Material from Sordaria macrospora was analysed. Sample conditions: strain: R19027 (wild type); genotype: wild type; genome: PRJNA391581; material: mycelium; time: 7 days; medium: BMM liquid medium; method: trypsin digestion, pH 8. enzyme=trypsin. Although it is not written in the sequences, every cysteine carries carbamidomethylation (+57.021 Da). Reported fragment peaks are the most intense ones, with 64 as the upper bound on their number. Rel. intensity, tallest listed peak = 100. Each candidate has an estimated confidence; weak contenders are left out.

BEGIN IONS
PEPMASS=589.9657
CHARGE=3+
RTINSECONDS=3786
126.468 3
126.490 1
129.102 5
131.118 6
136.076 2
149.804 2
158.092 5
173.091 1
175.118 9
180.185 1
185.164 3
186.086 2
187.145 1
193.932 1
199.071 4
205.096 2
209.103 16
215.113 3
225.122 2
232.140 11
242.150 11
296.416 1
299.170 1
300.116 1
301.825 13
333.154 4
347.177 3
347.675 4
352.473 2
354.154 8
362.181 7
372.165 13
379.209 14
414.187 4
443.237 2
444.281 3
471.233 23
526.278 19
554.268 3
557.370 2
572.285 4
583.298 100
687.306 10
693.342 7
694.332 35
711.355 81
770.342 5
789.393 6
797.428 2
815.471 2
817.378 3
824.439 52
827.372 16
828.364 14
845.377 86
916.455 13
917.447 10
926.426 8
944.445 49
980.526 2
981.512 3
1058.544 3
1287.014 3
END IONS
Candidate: HAYVTDTGVIQGFFGR
Reliability: confident, 99%
Formula: C81H118N22O23
Calculated mass: 1766.8740 Da
Precursor mass error: +0.7 ppm
Intensity explained: 85%
Cleavages seen: 14 of 15
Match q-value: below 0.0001
Protein's organism: Sordaria macrospora
Precursor neutral mass: 1766.875 Da
Peak assignments:
imm Y	136.076
y1-NH3	158.092
y1	175.118
internal QG	186.086
internal GF	205.096
b2	209.103
y2-NH3	215.113
y2	232.140
internal IQ	242.150
internal IQG	299.170
internal QGF	333.154
b3-H2O	354.154
y3-NH3	362.181
b3	372.165
y3	379.209
b8-H2O^2	414.187
a4	443.237
b4	471.233
y4	526.278
b5-H2O	554.268
b5	572.285
y5	583.298
b6	687.306
y6-NH3	694.332
y6	711.355
b7-H2O	770.342
a8	817.378
y7	824.439
b8-H2O	827.372
b8	845.377
a9	916.455
b9-H2O	926.426
b9	944.445
y9	980.526